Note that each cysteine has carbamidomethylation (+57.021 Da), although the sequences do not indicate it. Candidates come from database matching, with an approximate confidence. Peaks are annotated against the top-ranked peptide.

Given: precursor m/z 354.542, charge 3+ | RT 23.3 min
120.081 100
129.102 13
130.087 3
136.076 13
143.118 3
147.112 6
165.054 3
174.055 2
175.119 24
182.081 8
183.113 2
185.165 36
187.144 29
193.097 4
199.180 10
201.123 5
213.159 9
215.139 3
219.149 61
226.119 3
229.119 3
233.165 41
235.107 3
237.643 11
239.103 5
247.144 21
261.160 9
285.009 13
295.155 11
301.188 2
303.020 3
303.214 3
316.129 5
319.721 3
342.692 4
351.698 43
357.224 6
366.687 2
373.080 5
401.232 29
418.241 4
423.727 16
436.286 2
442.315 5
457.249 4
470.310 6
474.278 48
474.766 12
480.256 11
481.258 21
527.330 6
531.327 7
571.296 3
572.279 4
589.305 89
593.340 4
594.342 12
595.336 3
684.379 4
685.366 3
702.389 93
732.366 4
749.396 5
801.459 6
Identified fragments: y1 (147.112), y8²⁺ (474.766), b2 (261.160), b6 (702.389), b6²⁺ (351.698), b7 (801.459), b7²⁺ (401.232), y1-H2O (129.102), y1-NH3 (130.087), b6-H2O (684.379), b6-NH3 (685.366), b6-H2O²⁺ (342.692), a2 (233.165), imm F (120.081)
Ranked matches:
* LFVREGVNK	near certain
Calculated monoisotopic mass: 1060.6029 Da
Backbone bonds with an ion: 5 of 8
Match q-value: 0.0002
Neutral mass: 1060.604 Da

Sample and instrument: Digest: trypsin. These are HCD spectra.